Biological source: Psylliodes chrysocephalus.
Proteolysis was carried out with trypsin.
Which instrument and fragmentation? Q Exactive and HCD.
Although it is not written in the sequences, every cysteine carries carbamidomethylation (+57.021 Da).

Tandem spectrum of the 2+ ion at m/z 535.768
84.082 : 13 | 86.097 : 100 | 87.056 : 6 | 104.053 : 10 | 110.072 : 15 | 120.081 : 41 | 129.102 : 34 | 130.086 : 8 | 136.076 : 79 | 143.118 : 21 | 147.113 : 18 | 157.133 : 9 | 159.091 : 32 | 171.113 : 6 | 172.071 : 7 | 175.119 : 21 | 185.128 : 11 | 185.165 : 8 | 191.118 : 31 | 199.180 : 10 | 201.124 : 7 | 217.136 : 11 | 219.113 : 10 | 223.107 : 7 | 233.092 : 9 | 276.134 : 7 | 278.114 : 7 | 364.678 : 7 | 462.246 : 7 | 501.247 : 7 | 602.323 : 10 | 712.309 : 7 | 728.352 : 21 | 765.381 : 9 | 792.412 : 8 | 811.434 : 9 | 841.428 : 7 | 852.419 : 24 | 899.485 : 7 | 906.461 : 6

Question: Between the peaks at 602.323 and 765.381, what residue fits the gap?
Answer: Taking the difference yields 163.058, in agreement with tyrosine (Y), residue mass 163.063.

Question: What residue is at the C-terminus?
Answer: The residue is arginine (R).

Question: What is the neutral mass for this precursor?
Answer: By the relation M = (m/z − 1.00728) × 2, M is 1069.521 Da.

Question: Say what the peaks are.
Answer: 86.097 = immonium L/I; 87.056 = immonium N; 120.081 = immonium F; 136.076 = immonium Y; 175.119 = y1; 191.118 = a2; 219.113 = b2; 602.323 = y5; 765.381 = y6; 852.419 = y7

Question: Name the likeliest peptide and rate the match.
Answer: AFSYANIER
Est. probability: 95%

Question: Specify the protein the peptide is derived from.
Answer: Ubiquitin thioesterase (PSYICH_LOCUS5235, A0A9P0GBR0), residues 87 to 95.

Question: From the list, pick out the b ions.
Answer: b2.

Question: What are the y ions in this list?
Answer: y1, y5, y6 and y7.